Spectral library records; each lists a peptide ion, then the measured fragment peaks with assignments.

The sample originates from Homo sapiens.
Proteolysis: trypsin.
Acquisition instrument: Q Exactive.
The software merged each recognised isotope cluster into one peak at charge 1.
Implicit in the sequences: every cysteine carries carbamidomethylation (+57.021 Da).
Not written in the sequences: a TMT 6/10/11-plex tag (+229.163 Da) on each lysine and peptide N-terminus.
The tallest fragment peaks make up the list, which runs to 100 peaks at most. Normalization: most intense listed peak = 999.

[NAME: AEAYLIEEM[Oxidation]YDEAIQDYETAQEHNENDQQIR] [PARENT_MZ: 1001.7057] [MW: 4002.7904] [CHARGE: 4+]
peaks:
110.071:16 (immonium H),
136.075:122 (immonium Y),
175.119:24 (y1),
195.076:15,
196.060:11,
213.087:11,
230.170:22 (intact tag),
241.081:19 (int(EE-H2O)),
242.149:13 (int(IQ)),
243.133:22 (int(IE)),
244.092:36 (int(QD)),
245.076:47 (int(DE)),
251.102:45 (int(YD-CO)),
259.075:18 (int(EM[Oxidation]-H2O)),
259.092:50 (int(EE)),
277.084:21 (int(EM[Oxidation])),
279.097:51 (int(YD)),
288.203:17 (y2),
301.207:16 (b1),
311.105:39 (int(M[Oxidation]Y)),
316.113:65 (int(DEA)),
357.176:13 (int(IQD)),
372.177:10 (int(IEE)),
376.150:11,
388.116:107 (int(EEM[Oxidation]-H2O)),
389.219:19,
406.128:20 (int(EEM[Oxidation])),
407.153:14 (int(QDY)),
408.140:29 (int(YDE)),
426.132:15 (int(M[Oxidation]YD)),
430.248:75 (b2),
445.762:18,
473.292:21 (a3),
479.178:15 (int(YDEA)),
501.287:210 (b3),
527.295:13 (y4-NH3),
536.197:12 (int(QDYE)),
537.164:13,
544.319:218 (y4),
593.204:11,
636.354:43 (a4),
659.350:33 (y5),
663.345:16,
664.349:612 (b4),
666.205:12,
749.436:67 (a5),
773.388:68 (y6),
776.427:18,
777.432:999 (b5),
791.860:14 (y13 2+),
792.367:16 (y13 2+ M+1),
856.405:16,
856.882:20,
884.421:11 (y7-H2O),
890.516:492 (b6),
902.431:41 (y7),
995.435:14 (y16 2+),
1016.472:173 (y8),
1019.560:226 (b7),
1107.989:12,
1148.607:122 (b8),
1153.528:248 (y9),
1282.578:112 (y10),
1393.605:12 (y11-NH3),
1410.645:86 (y11),
1481.667:73 (y12),
1582.717:84 (y13),
1874.806:10,
1874.827:38 (y15),
2100.890:59 (y17-NH3),
2788.579:13,
3379.499:12,
3562.375:13,
3793.656:12
Confidence: firm